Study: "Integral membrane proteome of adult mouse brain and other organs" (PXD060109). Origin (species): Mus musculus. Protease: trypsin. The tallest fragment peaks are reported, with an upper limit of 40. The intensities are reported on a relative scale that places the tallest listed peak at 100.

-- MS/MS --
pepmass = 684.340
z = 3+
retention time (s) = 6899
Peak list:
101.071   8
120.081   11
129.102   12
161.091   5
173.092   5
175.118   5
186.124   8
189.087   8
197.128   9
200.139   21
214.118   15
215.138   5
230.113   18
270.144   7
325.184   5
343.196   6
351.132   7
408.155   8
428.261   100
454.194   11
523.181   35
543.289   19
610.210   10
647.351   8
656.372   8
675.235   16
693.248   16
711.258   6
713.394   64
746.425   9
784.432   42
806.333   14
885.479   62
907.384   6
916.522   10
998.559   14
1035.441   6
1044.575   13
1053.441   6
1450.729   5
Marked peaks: 175.118 [y1], 428.261 [y4], 543.289 [y5], 656.372 [y6], 713.394 [y7], 784.432 [y8], 885.479 [y9], 998.559 [y10], 200.139 [b2], 351.132 [b3], 408.155 [b4], 523.181 [b5], 610.210 [b6], 711.258 [b7], 1053.441 [b10], 693.248 [b7-H2O], 806.333 [b8-H2O], 907.384 [b9-H2O], 454.194 [b9-H2O++], 1035.441 [b10-H2O], 161.091 [internal ST-CO], 173.092 [internal TA], 189.087 [internal ST], 197.128 [internal PV], 215.138 [internal TL], 230.113 [internal TQ], 325.184 [internal LTQ-H2O], 343.196 [internal LTQ], 101.071 [imm(Q)]
Assignment: KAC[+47.9847]GDSTLTQITAGLDPVGR [fairly high, 90%]
Chemical formula: C83H143N25O33S
Calculated mass: 2050.0001 Da
Intensity explained: 82%
Bonds covered: 14 of 19
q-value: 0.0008
Source protein: Guanine nucleotide-binding protein G(I)/G(S)/G(T) subunit beta-2 (Gnb2, P62880)
Taxon: Mus musculus
Observed mass: 2049.998 Da
Residues whose order the peaks leave open: K1-A2, L8-Q10, P17-G19